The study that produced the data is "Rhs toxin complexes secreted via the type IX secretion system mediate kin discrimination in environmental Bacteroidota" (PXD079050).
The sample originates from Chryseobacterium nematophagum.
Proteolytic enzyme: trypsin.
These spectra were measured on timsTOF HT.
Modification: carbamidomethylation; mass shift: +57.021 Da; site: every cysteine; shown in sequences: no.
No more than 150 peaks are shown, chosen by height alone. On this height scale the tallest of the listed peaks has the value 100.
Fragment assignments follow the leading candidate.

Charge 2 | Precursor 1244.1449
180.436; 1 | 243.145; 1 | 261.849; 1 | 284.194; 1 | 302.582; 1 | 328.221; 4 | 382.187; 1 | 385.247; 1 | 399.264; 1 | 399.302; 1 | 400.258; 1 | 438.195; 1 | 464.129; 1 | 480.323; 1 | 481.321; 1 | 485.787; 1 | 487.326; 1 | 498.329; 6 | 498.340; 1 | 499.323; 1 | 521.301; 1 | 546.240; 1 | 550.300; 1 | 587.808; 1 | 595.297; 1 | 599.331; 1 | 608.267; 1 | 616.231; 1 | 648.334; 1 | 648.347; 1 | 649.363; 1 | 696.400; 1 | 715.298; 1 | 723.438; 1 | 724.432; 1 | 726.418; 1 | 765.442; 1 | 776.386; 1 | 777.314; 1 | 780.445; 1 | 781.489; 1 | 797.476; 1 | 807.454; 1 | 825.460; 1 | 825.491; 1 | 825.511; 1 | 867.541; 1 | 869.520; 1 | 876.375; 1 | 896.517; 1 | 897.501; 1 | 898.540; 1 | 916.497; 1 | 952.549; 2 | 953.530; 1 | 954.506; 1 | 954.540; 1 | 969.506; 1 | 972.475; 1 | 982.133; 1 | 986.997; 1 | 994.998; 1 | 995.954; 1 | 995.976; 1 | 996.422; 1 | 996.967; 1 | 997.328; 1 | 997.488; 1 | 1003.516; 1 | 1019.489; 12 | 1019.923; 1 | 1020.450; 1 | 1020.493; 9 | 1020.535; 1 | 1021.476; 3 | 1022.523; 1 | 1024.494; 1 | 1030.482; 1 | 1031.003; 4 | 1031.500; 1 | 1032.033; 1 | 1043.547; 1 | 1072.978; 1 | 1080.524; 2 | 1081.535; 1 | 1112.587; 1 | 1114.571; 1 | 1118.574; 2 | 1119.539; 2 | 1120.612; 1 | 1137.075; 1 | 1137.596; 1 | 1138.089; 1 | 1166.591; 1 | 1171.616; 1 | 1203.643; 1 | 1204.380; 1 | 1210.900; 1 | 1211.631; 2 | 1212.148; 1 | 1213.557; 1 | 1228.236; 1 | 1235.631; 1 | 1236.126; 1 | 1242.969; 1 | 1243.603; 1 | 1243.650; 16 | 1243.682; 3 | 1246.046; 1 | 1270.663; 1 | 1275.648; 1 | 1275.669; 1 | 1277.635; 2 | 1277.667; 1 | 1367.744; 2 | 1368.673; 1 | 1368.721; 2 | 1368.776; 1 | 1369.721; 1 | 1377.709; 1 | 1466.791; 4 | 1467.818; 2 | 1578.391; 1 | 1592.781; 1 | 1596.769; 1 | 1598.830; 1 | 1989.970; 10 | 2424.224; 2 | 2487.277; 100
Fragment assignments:
ion	m/z
y4	487.326
y6 +Q(deam)C	776.386
y9 +VPM(ox)	1119.539
y11 +GV	1275.648
y18++	994.998
y19++ +A	1030.482
b3 +TLI	328.221
b5 +VA	498.329
b7 +PQ	723.438
b10 +TAG	952.549
b11 +C	1112.587
b12 +V	1211.631
b14 +GV	1367.744
b15 +V	1466.791
y19-H2O++	1021.476
b5-H2O	480.323
b8-NH3	807.454
Peptide: TLIVAPQTAGCVGVVPM(ox)Q(deam)CLQVK with an M+1 precursor (confidence 40%); else TLIVAPQTAGCVGVVPM(ox)Q(deam)CLQ(deam)VK (confidence 40%); else other (confidence 20%)
Measured neutral mass: 2486.275 Da (M+1 peak)